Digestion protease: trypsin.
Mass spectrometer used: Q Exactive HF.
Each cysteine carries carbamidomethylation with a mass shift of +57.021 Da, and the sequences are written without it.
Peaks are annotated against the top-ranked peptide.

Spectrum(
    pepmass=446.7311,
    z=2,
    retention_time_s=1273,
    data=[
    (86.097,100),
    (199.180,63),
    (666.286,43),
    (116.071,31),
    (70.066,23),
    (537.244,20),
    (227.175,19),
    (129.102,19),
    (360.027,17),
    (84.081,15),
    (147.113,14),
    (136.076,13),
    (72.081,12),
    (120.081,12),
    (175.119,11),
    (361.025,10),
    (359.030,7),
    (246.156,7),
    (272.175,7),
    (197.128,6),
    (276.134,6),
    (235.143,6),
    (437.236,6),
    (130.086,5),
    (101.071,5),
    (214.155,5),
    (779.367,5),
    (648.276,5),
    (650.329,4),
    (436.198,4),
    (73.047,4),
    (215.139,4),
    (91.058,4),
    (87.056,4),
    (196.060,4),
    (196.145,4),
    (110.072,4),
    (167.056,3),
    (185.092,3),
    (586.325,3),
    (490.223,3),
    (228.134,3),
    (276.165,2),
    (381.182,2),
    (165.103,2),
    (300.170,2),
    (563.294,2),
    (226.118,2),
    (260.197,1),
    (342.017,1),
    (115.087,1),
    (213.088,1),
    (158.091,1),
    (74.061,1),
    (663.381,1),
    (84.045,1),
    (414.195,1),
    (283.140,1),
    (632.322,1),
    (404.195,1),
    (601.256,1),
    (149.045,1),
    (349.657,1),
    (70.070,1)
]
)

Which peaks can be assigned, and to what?
74.06 = imm. T; 84.05 = imm. E-H2O; 86.10 = imm. L/I; 158.09 = y1-NH3; 175.12 = y1; 199.18 = a2; 227.18 = b2; 276.17 = y2; 381.18 = y6-H2O(2+); 436.20 = y3; 537.24 = y4; 648.28 = y5-H2O; 666.29 = y5; 779.37 = y6

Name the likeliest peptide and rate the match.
{"LLETCTR": "confident"}

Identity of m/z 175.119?
m/z 175.119, ion y1, the last residue (R), charge 1+.